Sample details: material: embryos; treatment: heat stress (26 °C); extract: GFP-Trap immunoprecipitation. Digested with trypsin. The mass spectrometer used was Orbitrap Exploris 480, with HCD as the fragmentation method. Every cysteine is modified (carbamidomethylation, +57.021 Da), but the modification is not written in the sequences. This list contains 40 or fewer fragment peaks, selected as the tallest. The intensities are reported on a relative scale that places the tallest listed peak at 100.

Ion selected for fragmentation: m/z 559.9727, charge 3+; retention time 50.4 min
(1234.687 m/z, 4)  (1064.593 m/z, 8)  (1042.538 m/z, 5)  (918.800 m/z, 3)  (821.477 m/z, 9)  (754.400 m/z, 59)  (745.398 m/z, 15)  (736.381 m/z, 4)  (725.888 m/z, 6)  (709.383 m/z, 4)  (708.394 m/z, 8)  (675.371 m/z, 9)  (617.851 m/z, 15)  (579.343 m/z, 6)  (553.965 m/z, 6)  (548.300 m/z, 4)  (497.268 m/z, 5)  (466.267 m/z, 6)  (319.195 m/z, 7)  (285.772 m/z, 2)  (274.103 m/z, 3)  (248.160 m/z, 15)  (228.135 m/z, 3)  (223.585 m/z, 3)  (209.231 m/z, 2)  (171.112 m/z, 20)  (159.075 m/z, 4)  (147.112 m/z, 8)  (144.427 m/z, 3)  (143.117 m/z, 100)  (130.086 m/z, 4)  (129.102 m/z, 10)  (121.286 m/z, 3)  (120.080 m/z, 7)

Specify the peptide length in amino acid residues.
Its length is 16 residues.

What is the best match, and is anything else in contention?
GLGTDGLDKIELFATK, probability 99%

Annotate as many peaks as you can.
120.080 (imm(F)) | 129.102 (y1-H2O) | 130.086 (y1-NH3) | 143.117 (a2) | 147.112 (y1) | 159.075 (internal GT) | 171.112 (b2) | 228.135 (b3) | 248.160 (y2) | 274.103 (internal GTD) | 319.195 (y3) | 466.267 (y4) | 553.965 (parent-H2O+++) | 579.343 (y5) | 617.851 (y11++) | 675.371 (y12++) | 708.394 (y6) | 725.888 (y13++) | 745.398 (y14-H2O++) | 754.400 (y14++) | 821.477 (y7) | 1064.593 (y9) | 1234.687 (y11)

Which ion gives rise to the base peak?
The signal at m/z 143.117 is annotated a2: the first 2 residues (GL), charge 1+, minus CO.

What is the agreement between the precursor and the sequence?
Error -1.3 ppm vs. calculated m/z 559.9734.

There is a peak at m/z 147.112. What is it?
The peak at m/z 147.112 is y1: the last residue (K), charge 1+.

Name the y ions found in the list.
y1, y2, y3, y4, y5, y6, y7, y9, y11, y12, y13 and y14.